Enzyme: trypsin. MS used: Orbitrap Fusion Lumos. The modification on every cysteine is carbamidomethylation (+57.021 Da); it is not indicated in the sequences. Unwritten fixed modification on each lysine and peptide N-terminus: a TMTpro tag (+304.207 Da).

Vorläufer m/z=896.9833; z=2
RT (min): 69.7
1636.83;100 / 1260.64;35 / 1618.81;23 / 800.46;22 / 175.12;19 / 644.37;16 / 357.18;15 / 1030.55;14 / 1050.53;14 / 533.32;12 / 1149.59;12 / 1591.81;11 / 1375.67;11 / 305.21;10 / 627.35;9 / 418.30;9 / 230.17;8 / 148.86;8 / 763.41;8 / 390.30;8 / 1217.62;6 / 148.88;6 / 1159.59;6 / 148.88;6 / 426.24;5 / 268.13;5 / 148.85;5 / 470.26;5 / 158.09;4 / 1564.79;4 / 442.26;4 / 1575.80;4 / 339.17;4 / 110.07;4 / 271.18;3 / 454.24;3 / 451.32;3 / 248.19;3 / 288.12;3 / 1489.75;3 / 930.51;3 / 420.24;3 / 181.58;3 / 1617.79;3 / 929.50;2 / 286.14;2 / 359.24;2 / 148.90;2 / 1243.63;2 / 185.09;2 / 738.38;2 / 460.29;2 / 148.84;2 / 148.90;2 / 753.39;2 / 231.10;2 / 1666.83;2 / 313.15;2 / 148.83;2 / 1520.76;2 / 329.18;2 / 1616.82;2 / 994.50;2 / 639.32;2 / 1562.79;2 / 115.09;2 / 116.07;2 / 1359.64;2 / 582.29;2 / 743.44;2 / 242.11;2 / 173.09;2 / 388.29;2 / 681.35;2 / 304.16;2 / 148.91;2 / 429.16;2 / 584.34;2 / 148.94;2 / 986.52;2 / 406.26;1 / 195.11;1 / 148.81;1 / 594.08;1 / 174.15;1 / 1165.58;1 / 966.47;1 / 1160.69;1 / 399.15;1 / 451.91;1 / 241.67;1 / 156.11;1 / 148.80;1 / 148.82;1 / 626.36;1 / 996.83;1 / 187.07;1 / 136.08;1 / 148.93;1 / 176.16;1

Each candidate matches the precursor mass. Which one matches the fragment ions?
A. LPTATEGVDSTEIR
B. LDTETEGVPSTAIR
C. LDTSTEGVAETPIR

B = LDTETEGVPSTAIR.

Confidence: 99%
Peak annotations: 158.09 (y1-NH3), 175.12 (y1), 268.13 (int(EGV-H2O)), 271.18 (y2-NH3), 286.14 (int(EGV)), 288.12 (int(TEG)), 305.21 (tag ion), 357.18 (int(PSTA)), 359.24 (y3), 390.30 (a1), 418.30 (b1), 460.29 (y4), 470.26 (int(PSTAI)), 533.32 (b2), 626.36 (y6-H2O), 627.35 (y6-NH3), 644.37 (y6), 743.44 (y7), 763.41 (b4), 800.46 (y8), 929.50 (y9), 930.51 (y9 13C), 1030.55 (y10), 1050.53 (b7), 1149.59 (b8), 1159.59 (y11), 1260.64 (y12), 1375.67 (y13)